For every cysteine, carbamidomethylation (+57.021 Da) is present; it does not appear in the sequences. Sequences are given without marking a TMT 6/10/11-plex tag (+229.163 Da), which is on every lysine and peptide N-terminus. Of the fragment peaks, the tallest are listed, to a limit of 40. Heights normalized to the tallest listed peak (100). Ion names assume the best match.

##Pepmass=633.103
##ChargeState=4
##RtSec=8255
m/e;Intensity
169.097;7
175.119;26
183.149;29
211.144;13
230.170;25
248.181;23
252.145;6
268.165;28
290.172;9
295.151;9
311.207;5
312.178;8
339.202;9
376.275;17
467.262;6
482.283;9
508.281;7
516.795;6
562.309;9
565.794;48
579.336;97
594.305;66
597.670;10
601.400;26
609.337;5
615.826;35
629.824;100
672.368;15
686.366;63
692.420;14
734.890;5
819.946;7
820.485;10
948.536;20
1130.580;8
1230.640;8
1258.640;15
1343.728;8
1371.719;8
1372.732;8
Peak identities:
y1 +R	175.12
y2 +H	312.18
y4 +AV	482.28
y5 +P	579.34
y5++	290.17
y6 +I	692.42
y7 +Q	820.49
y9 +GA	948.54
b7++	508.28
b8 +D	1130.58
b8++	565.79
b9++ +G	594.31
b10 +A	1258.64
b10++	629.82
b11 +L	1371.72
b11++	686.37
b12++ +P	734.89
b14++ +LG	819.95
y2-NH3	295.15
y5-NH3	562.31
a10	1230.64
a11	1343.73
internal-AP	169.10
internal-LP-CO	183.15
internal-LP	211.14
internal-PLG	268.17
internal-QIP	339.20
internal-PLGAQ	467.26
whole tag	230.17
b11 13C	1372.73
Top candidate: RAPTCSLDGALPLGAQIPAVHR - 99%
Modifications: only the fixed ones | Formula: C107[13C]4H186N33[15N]O31S | Calculated monoisotopic mass: 2528.3849 Da | Share of listed intensity explained: 82% | Cleavages seen: 14 of 21 | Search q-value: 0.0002 | Protein: FH1/FH2 domain-containing protein 1 (FHOD1, Q9Y613) | Measured neutral mass: 2528.383 Da | Residues whose order the peaks leave open: R1-L7, A19-V20

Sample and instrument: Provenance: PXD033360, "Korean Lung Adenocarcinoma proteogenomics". Sample species: Homo sapiens. Conditions of this sample: material: lung tissue; clinical group: never-smoker lung adenocarcinoma without EGFR or ALK alteration; extract: tryptic peptides, high-pH reversed-phase fraction, global proteome; fraction: 1. The sample was digested using trypsin. The instrument in this experiment was Q Exactive; ions were fragmented by HCD.